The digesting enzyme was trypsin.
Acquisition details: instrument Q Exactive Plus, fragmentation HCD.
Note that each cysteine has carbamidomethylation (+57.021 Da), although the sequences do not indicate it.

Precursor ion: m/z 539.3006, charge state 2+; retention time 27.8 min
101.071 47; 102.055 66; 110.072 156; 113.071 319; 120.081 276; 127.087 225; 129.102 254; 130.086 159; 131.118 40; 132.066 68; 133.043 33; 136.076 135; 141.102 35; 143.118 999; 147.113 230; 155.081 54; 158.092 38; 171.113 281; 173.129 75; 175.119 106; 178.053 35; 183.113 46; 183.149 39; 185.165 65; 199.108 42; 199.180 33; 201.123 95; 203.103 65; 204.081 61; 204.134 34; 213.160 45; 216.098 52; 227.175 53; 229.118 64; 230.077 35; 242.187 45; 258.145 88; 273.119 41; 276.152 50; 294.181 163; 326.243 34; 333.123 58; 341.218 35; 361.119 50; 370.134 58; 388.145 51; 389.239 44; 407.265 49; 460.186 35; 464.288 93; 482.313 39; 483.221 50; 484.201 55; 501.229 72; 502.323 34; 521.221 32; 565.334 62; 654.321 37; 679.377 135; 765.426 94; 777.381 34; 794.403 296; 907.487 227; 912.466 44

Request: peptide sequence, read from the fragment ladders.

The neutral mass calculated from the precursor m/z 539.3006 and charge 2+ is 1076.587 Da.

The y series is read from the C-terminus and starts from water plus a proton (19.018):
y1 147.113: +128.095 = K
y2 294.181: +147.068 = F
y3 407.265: +113.084 = L/I
y4 464.288: +57.023 = G
y5 565.334: +101.046 = T
y6 679.377: +114.043 = N
y7 794.403: +115.026 = D
y8 907.487: +113.084 = L/I
Subtract the last y ion from the whole peptide (MH+): 170.11 = tentatively A + V, or G + L/I, order unknown

Putting the steps together: [170.11]LDNTGLFK. This is not a full sequence. Read L as L or I.

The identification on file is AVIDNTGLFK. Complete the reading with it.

AV weighs 170.106, for the gap of 170.11.
Its calculated mass is 1076.587 Da, and the precursor gives 1076.587.

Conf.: 99%
Interpreted peaks: imm F = 120.081; y1-H2O = 129.102; y1-NH3 = 130.086; a2 = 143.118; y1 = 147.113; b2 = 171.113; internal VI-CO = 185.165; internal ID-CO = 201.123; internal VI = 213.160; internal NT = 216.098; internal ID = 229.118; internal DN = 230.077; internal NTG = 273.119; y2 = 294.181; internal DNTG = 388.145; y3 = 407.265; y4 = 464.288; y5 = 565.334; y6 = 679.377; y7-NH3 = 777.381; y7 = 794.403; y8 = 907.487